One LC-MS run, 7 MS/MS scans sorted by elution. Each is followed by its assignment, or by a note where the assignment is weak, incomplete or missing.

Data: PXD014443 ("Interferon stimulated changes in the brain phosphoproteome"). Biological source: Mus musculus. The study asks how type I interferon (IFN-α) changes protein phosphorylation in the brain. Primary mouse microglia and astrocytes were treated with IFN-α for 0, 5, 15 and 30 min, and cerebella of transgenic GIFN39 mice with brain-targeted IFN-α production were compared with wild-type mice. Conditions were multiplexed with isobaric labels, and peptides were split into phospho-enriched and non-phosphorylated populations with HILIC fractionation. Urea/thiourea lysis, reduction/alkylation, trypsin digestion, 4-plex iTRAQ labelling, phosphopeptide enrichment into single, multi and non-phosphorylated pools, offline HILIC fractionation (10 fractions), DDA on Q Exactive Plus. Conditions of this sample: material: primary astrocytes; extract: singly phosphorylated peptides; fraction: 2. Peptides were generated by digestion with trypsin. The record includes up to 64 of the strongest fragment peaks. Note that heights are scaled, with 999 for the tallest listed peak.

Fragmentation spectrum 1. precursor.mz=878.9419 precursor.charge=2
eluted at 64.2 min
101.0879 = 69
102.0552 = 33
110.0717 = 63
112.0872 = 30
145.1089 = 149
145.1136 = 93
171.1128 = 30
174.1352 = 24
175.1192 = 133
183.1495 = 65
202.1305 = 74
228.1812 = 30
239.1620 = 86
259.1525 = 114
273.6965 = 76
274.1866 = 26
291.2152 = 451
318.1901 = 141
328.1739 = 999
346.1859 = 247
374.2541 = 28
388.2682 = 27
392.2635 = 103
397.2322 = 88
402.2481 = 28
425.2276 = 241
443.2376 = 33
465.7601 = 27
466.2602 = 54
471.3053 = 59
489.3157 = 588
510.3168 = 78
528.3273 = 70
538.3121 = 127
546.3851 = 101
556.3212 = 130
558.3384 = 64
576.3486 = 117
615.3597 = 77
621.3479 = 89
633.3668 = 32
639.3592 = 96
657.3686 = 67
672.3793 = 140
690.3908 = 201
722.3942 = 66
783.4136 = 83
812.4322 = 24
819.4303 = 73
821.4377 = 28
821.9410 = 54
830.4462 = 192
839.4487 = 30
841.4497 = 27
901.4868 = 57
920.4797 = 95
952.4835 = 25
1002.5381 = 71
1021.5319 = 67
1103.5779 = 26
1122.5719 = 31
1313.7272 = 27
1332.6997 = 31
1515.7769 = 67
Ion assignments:
| m/z | ion |
|---|---|
| 291.2152 | y1 +K[iTRAQ4plex] |
| 392.2635 | y2 +T |
| 489.3157 | y3 +P |
| 576.3486 | y4 +S |
| 633.3668 | y5 +G |
| 690.3908 | y6 +G |
| 202.1305 | b1 +[iTRAQ4plex]-G |
| 259.1525 | b2 +G |
| 346.1859 | b3 +S |
| 443.2376 | b4 +P |
| 556.3212 | b5 +L |
| 657.3686 | b6 +T |
| 274.1866 | y1-NH3 |
| 374.2541 | y2-H2O |
| 471.3053 | y3-H2O |
| 558.3384 | y4-H2O |
| 615.3597 | y5-H2O |
| 672.3793 | y6-H2O |
| 901.4868 | y8-H3PO4 |
| 1002.5381 | y9-H3PO4 |
| 1103.5779 | y10-H3PO4 |
| 1313.7272 | y12-H3PO4 |
| 328.1739 | b3-H2O |
| 425.2276 | b4-H2O |
| 538.3121 | b5-H2O |
| 639.3592 | b6-H2O |
| 841.4497 | b8-H3PO4 |
| 174.1352 | a1 |
| 318.1901 | a3 |
| 528.3273 | a5 |
| 145.1089 | tag ion |
Putative peptide: [iTRAQ4plex]-GGSPLTTT[Phospho]QGGSPTK[iTRAQ4plex]
How sure: 80%
Runners-up: [iTRAQ4plex]-GGSPLTT[Phospho]TQGGSPTK[iTRAQ4plex] (15%)
Positional isomers that this scan does not fully resolve.
Source protein: Catenin delta-2 (Ctnnd2, O35927)
Protein positions: 262-276

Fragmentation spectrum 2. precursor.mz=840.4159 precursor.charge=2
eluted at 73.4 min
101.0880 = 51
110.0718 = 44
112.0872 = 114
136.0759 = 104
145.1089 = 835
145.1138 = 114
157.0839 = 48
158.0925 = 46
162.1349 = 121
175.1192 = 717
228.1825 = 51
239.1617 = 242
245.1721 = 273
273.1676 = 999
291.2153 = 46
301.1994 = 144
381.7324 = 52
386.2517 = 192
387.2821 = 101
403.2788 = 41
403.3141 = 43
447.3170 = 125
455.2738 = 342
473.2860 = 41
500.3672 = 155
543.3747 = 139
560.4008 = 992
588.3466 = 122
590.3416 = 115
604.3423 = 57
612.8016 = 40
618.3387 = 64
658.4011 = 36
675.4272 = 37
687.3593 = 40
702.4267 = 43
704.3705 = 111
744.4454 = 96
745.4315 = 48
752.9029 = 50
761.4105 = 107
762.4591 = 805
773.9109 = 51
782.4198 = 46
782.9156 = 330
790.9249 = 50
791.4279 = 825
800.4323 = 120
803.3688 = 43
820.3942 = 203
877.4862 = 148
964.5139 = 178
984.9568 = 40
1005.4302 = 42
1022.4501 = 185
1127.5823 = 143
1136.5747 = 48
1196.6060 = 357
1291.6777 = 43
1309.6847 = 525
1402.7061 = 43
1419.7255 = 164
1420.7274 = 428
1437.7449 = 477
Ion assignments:
| m/z | ion |
|---|---|
| 175.1192 | y1 +R |
| 447.3170 | y2 +K[iTRAQ4plex] |
| 560.4008 | y3 +L |
| 675.4272 | y4 +D |
| 762.4591 | y5 +S |
| 381.7324 | y5^2 |
| 877.4862 | y6 +D |
| 964.5139 | y7 +S |
| 1127.5823 | y8 +Y |
| 273.1676 | b1 +[iTRAQ4plex]-Q |
| 386.2517 | b2 +L |
| 158.0925 | y1-NH3 |
| 543.3747 | y3-NH3 |
| 658.4011 | y4-NH3 |
| 744.4454 | y5-H2O |
| 745.4315 | y5-NH3 |
| 1196.6060 | y9-H3PO4 |
| 1309.6847 | y10-H3PO4 |
| 455.2738 | b3-H3PO4 |
| 618.3387 | b4-H3PO4 |
| 820.3942 | b6-H3PO4 |
| 1022.4501 | b8-H3PO4 |
| 704.3705 | b10-H3PO4^2 |
| 245.1721 | a1 |
| 791.4279 | precursor-H3PO4^2 |
| 588.3466 | internal SDLK[iTRAQ4plex] |
| 112.0872 | R-NH3 immonium |
| 136.0759 | Y immonium |
| 145.1089 | tag ion |
Putative peptide: [iTRAQ4plex]-QLS[Phospho]YSDSDLK[iTRAQ4plex]R
How sure: 98%
Modifications: an iTRAQ 4-plex tag on the N-terminus, phosphorylation on S3 and an iTRAQ 4-plex tag on K10
Intensity explained: 71%
Source protein: Protein tyrosine phosphatase domain-containing protein 1 (Ptpdc1, Q6NZK8)
Protein positions: 390-400

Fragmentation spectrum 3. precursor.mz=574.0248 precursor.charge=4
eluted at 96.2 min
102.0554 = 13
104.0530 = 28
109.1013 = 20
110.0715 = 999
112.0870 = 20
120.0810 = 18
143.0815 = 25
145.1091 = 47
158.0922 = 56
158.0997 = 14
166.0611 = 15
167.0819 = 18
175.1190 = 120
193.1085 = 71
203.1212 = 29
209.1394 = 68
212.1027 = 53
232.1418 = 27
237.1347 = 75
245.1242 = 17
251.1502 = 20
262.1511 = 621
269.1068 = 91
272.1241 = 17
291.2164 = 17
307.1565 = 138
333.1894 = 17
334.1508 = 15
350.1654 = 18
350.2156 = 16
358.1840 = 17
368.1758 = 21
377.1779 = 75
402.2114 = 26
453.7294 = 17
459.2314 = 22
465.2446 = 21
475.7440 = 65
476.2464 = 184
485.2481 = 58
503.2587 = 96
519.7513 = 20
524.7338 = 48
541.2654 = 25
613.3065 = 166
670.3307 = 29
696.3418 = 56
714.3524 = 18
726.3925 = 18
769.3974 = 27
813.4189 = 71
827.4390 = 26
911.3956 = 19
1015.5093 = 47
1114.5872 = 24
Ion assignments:
| m/z | ion |
|---|---|
| 175.1190 | y1 +R |
| 262.1511 | y2 +S |
| 377.1779 | y3 +D |
| 476.2464 | y4 +V |
| 613.3065 | y5 +H |
| 307.1565 | y5^2 |
| 726.3925 | y6 +L |
| 827.4390 | y7 +T |
| 1015.5093 | y9 +ST |
| 1114.5872 | y10 +V |
| 232.1418 | b1 +[iTRAQ4plex]-S |
| 333.1894 | b2 +T |
| 911.3956 | b7 |
| 524.7338 | b8^2 +H |
| 158.0922 | y1-NH3 |
| 245.1242 | y2-NH3 |
| 402.2114 | b3-H3PO4 |
| 503.2587 | b4-H3PO4 |
| 714.3524 | b6-H3PO4 |
| 813.4189 | b7-H3PO4 |
| 475.7440 | b8-H3PO4^2 |
| 541.2654 | b9-H3PO4^2 |
| 209.1394 | internal VH-CO |
| 212.1027 | internal PN |
| 237.1347 | internal VH |
| 251.1502 | internal LH |
| 269.1068 | internal HM |
| 368.1758 | internal VHM |
| 465.2446 | internal LHVD |
| 104.0530 | M immonium |
| 110.0715 | H immonium |
| 112.0870 | R-NH3 immonium |
| 145.1091 | tag ion |
Putative peptide: [iTRAQ4plex]-STS[Phospho]TPNVHMVSTTLHVDSR
How sure: 50%
Runners-up: [iTRAQ4plex]-STST[Phospho]PNVHMVSTTLHVDSR (50%)
Positional isomers that this scan does not fully resolve.
Source protein: RAF proto-oncogene serine/threonine-protein kinase (Raf1, Q99N57)
Protein positions: 257-275

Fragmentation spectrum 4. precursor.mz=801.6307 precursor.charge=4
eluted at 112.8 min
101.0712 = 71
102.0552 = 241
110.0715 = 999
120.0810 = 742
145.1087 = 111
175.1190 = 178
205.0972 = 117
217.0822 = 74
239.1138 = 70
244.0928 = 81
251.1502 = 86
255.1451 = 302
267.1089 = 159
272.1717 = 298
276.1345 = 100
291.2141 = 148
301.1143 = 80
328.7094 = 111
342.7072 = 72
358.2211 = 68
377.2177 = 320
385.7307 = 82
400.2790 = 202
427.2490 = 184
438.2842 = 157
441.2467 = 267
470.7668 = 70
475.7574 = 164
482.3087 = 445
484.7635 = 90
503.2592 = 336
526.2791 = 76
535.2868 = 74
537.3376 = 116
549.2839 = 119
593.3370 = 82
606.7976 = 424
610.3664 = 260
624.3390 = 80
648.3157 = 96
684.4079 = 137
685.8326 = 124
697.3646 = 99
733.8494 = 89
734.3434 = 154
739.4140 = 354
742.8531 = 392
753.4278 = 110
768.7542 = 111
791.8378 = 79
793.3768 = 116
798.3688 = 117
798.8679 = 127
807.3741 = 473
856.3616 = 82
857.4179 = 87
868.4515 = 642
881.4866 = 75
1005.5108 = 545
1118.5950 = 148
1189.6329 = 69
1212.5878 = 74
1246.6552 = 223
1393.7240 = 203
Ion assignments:
| m/z | ion |
|---|---|
| 175.1190 | y1 +R |
| 272.1717 | y2 +P |
| 482.3087 | y4 +PL |
| 610.3664 | y5 +Q |
| 739.4140 | y6 +E |
| 868.4515 | y7 +E |
| 1005.5108 | y8 +H |
| 503.2592 | y8^2 |
| 1118.5950 | y9 +L |
| 1189.6329 | y10 +A |
| 1246.6552 | y11 +G |
| 1393.7240 | y12 +F |
| 697.3646 | y12^2 |
| 400.2790 | b2 +[iTRAQ4plex]-VR |
| 537.3376 | b3 +H |
| 684.4079 | b4 +F |
| 342.7072 | b4^2 |
| 791.8378 | b12^2 |
| 856.3616 | b13^2 +E |
| 255.1451 | y2-NH3 |
| 593.3370 | y5-NH3 |
| 753.4278 | b5-H3PO4 |
| 377.2177 | b5-H3PO4^2 |
| 881.4866 | b6-H3PO4 |
| 441.2467 | b6-H3PO4^2 |
| 484.7635 | b7-H3PO4^2 |
| 549.2839 | b8-H3PO4^2 |
| 1212.5878 | b9-H3PO4 |
| 606.7976 | b9-H3PO4^2 |
| 685.8326 | b11-H3PO4^2 |
| 742.8531 | b12-H3PO4^2 |
| 807.3741 | b13-H3PO4^2 |
| 205.0972 | internal FG |
| 217.0822 | internal SE |
| 239.1138 | internal HE-CO |
| 244.0928 | internal NE |
| 251.1502 | internal LH |
| 267.1089 | internal HE |
| 276.1345 | internal FGA |
| 301.1143 | internal GNE |
| 101.0712 | Q immonium |
| 102.0552 | E immonium |
| 110.0715 | H immonium |
| 120.0810 | F immonium |
| 145.1087 | tag ion |
Putative peptide: [iTRAQ4plex]-VRHFS[Phospho]QSEDTGNEVFGALHEEQPLPR
How sure: 99%
Modifications: an iTRAQ 4-plex tag on the N-terminus and phosphorylation on S5
Intensity explained: 83%
Source protein: Ral GTPase-activating protein subunit alpha-1 (Ralgapa1, Q6GYP7)
Protein positions: 768-793

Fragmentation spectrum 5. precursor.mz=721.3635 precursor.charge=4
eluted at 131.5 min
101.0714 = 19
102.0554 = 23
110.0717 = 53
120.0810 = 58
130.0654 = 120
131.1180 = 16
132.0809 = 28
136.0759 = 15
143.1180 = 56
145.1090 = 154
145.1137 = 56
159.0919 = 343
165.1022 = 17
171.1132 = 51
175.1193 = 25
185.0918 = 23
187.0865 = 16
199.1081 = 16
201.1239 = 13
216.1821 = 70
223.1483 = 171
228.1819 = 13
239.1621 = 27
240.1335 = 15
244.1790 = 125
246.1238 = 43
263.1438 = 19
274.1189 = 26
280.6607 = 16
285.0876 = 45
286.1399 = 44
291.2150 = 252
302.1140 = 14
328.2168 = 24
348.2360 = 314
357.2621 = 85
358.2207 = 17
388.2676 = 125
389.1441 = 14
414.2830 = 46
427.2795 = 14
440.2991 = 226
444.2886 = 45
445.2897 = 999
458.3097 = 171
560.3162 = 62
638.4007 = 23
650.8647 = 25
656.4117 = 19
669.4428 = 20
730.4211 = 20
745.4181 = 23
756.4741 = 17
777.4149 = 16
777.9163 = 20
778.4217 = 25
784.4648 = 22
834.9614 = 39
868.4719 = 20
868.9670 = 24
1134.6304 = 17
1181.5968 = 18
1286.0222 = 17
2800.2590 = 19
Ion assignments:
| m/z | ion |
|---|---|
| 291.2150 | y1 +K[iTRAQ4plex] |
| 348.2360 | y2 +G |
| 445.2897 | y3 +P |
| 223.1483 | y3^2 |
| 560.3162 | y4 +D |
| 280.6607 | y4^2 |
| 730.4211 | y6 +GL |
| 244.1790 | b1 +[iTRAQ4plex]-V |
| 357.2621 | b2 +L |
| 458.3097 | b3 +T |
| 656.4117 | b5 +PT |
| 784.4648 | b6 +Q |
| 650.8647 | b10^2 |
| 427.2795 | y3-H2O |
| 440.2991 | b3-H2O |
| 638.4007 | b5-H2O |
| 777.4149 | b13-H3PO4^2 |
| 216.1821 | a1 |
| 756.4741 | a6 |
| 143.1180 | internal GL-CO |
| 171.1132 | internal GL |
| 185.0918 | internal PS |
| 199.1081 | internal TP |
| 201.1239 | internal IS |
| 246.1238 | internal SW-CO |
| 274.1189 | internal SW |
| 286.1399 | internal DGL |
| 302.1140 | internal WD |
| 389.1441 | internal SWD |
| 101.0714 | Q immonium |
| 159.0919 | W immonium |
| 145.1090 | tag ion |
| 777.9163 | b13-H3PO4^2 isotope |
| 778.4217 | b13-H3PO4^2 2nd isotope |
Putative peptide: [iTRAQ4plex]-VLTPTQVM[Oxidation]NRPSS[Phospho]ISWDGLDPGK[iTRAQ4plex]
How sure: 55%
Runners-up: [iTRAQ4plex]-VLTPTQVM[Oxidation]NRPS[Phospho]SISWDGLDPGK[iTRAQ4plex] (40%); [iTRAQ4plex]-VLTPTQVM[Oxidation]NRPSSIS[Phospho]WDGLDPGK[iTRAQ4plex] (5%)
Positional isomers that this scan does not fully resolve.
Source protein: Phosphatidylethanolamine-binding protein 1 (Pebp1, P70296)
Protein positions: 40-62

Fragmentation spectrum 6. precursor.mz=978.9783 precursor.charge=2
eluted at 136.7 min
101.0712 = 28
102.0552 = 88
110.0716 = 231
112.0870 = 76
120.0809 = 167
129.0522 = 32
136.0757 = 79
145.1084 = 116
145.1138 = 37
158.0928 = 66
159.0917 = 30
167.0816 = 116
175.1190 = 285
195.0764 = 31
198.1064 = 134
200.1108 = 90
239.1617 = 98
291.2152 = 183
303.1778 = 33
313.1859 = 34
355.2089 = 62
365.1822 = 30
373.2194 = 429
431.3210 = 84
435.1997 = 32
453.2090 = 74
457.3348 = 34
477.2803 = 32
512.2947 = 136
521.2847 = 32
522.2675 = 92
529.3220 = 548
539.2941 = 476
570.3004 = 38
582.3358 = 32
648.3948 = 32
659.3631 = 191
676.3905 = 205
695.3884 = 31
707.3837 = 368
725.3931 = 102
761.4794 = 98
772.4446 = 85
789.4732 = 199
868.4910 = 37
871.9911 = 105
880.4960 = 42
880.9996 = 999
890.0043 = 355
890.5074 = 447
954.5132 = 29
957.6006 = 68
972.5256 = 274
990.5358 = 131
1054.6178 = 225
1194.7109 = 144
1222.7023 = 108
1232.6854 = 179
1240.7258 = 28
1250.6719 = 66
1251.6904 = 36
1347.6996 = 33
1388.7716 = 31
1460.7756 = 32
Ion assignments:
| m/z | ion |
|---|---|
| 175.1190 | y1 +R |
| 373.2194 | y3 +PT |
| 529.3220 | b3 +[iTRAQ4plex]-RID |
| 676.3905 | b4 +F |
| 789.4732 | b5 +I |
| 158.0928 | y1-NH3 |
| 355.2089 | y3-H2O |
| 539.2941 | y5-H3PO4 |
| 707.3837 | y7-H3PO4 |
| 512.2947 | b3-NH3 |
| 659.3631 | b4-NH3 |
| 772.4446 | b5-NH3 |
| 1054.6178 | b8-H3PO4 |
| 1222.7023 | b10-H3PO4 |
| 648.3948 | a4 |
| 761.4794 | a5 |
| 112.0870 | R-NH3 immonium |
| 120.0809 | F immonium |
| 145.1084 | tag ion |
Putative peptide: [iTRAQ4plex]-RIDFIPVS[Phospho]PAPS[Phospho]PTR
How sure: 99%
Modifications: an iTRAQ 4-plex tag on the N-terminus, phosphorylation on S8 and phosphorylation on S12
Intensity explained: 44%
Source protein: P2R1A-PPP2R2A-interacting phosphatase regulator 1 (Pabir1, Q9DB52)
Protein positions: 133-147

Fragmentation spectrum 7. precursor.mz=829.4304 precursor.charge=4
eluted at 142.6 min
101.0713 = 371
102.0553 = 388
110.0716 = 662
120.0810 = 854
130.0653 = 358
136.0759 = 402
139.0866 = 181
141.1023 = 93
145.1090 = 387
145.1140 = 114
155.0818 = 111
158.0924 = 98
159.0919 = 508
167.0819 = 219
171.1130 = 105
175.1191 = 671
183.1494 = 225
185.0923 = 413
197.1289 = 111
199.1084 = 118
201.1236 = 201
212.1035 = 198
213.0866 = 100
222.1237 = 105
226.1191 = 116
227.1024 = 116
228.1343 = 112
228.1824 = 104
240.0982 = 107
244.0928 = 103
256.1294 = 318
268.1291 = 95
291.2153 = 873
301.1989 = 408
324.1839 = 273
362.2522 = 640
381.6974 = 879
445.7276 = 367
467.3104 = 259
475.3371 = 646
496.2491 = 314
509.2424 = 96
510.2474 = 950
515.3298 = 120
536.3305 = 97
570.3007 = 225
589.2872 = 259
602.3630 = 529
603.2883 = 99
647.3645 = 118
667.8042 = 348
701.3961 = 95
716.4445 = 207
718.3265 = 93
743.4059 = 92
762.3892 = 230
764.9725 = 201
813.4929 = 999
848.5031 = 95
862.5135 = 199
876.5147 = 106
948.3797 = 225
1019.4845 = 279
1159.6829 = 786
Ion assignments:
| m/z | ion |
|---|---|
| 175.1191 | y1 +R |
| 515.3298 | y5 |
| 602.3630 | y6 +S |
| 862.5135 | y8 +FI |
| 1159.6829 | y11 +PTV |
| 716.4445 | y12^2 +K[iTRAQ4plex] |
| 764.9725 | y13^2 +P |
| 813.4929 | y14^2 +P |
| 647.3645 | b3 +[iTRAQ4plex]-DK[iTRAQ4plex]D |
| 324.1839 | b3^2 |
| 762.3892 | b4 +D |
| 381.6974 | b4^2 |
| 445.7276 | b5^2 +Q |
| 1019.4845 | b6 +E |
| 510.2474 | b6^2 |
| 603.2883 | b7^2 +W |
| 667.8042 | b8^2 +E |
| 158.0924 | y1-NH3 |
| 171.1130 | internal PT-CO |
| 199.1084 | internal PT |
| 201.1236 | internal TV |
| 244.0928 | internal DQ |
| 467.3104 | internal PPK[iTRAQ4plex] |
| 101.0713 | Q immonium |
| 102.0553 | E immonium |
| 120.0810 | F immonium |
| 159.0919 | W immonium |
| 145.1090 | tag ion |
Putative peptide: [iTRAQ4plex]-DK[iTRAQ4plex]DDQEWESTS[Phospho]PPK[iTRAQ4plex]PTVFISGVIAR
How sure: 65%
Runners-up: [iTRAQ4plex]-DK[iTRAQ4plex]DDQEWES[Phospho]TSPPK[iTRAQ4plex]PTVFISGVIAR (20%); [iTRAQ4plex]-DK[iTRAQ4plex]DDQEWEST[Phospho]SPPK[iTRAQ4plex]PTVFISGVIAR (5%)
Positional isomers that this scan does not fully resolve.
Source protein: Death-associated protein 1 (Dap, Q91XC8)
Protein positions: 41-65